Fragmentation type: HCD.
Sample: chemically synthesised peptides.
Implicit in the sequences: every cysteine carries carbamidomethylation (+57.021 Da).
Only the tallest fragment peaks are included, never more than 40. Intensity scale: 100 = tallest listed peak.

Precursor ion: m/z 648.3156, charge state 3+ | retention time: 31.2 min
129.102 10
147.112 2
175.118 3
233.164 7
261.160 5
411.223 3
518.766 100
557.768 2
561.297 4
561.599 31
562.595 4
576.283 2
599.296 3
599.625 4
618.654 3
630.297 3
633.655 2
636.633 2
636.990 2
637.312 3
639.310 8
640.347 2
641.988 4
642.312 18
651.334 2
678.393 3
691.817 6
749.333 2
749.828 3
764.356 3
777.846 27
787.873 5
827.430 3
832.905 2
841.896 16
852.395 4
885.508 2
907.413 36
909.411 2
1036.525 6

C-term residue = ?
Arginine (R).

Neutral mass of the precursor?
M = (m/z − 1.00728) × 3 = 1941.925 Da.

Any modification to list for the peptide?
No, nothing to report.

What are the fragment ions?
  518.766 y8++
  907.413 b9
  561.599 y15+++
  777.846 y14++
  642.312 precursor-H2O+++
  841.896 y15++
  639.310 y11-H2O++
  233.164 a2
  691.817 y12++
  1036.525 y8
  261.160 b2
  561.297 b5
  599.625 y16+++ isotope
  599.296 y16+++
  678.393 y5
  175.118 y1
  749.828 y13++ isotope
  749.333 y13++
  576.283 y9++

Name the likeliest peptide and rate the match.
FLKGDSSGDPCTDLFKR - firm, 99%